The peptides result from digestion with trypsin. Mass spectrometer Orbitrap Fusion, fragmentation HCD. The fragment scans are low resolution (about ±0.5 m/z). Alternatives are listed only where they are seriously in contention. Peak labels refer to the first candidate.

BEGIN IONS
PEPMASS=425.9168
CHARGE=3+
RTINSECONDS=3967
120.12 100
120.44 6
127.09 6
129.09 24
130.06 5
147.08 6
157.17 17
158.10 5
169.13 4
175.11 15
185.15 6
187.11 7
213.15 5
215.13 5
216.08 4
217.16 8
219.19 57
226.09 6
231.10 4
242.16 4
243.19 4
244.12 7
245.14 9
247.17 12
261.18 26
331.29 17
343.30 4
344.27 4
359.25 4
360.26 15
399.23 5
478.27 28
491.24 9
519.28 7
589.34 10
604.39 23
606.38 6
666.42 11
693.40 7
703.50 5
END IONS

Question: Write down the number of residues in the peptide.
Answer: The peptide is 11 residues long.

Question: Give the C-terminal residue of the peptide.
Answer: Residue: arginine (R).

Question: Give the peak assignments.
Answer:
175.11  y1 +R
331.29  y3 +GV
478.27  y4 +F
606.38  y5 +Q
693.40  y6 +S
242.16  b2 +LK
157.17  y1-H2O
589.34  y5-NH3
343.30  a3
120.12  imm. F

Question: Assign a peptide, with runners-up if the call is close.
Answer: LKELVSQFGVR
Match confidence: firm
Other candidates: nothing close

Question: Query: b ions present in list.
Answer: b2.

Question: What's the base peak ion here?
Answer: Assignment for m/z 120.12: imm. F, i.e. the immonium ion of phenylalanine.

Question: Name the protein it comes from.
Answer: Uncharacterized protein (AB1Y20_000739, A0AB34K8W1), residues 176 to 186.